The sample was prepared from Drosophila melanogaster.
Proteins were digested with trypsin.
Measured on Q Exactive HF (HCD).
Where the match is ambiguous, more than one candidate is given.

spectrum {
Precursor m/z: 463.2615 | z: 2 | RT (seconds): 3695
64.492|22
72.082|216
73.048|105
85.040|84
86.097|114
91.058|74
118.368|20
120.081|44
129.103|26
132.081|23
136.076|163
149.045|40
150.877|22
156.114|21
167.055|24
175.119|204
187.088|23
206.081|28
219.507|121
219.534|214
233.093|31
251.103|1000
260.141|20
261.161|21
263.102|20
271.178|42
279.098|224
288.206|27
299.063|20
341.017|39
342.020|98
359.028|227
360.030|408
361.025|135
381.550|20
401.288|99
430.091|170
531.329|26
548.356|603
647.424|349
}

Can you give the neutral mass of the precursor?
924.508 Da; that is (m/z − 1.00728) times 2.

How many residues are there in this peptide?
Peptide length = 7 residues.

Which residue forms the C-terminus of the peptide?
R = arginine.

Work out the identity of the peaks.
72.08 = imm V, 86.10 = imm L/I, 120.08 = imm F, 136.08 = imm Y, 175.12 = y1, 251.10 = a2, 261.16 = FL internal, 271.18 = y2-NH3, 279.10 = b2, 288.21 = y2, 401.29 = y3, 531.33 = y4-NH3, 548.36 = y4, 647.42 = y5

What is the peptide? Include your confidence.
DYVFLLR
Confidence: 99%

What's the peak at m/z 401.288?
Identity of m/z 401.288: y3 - the last 3 residues (LLR), charge 1+.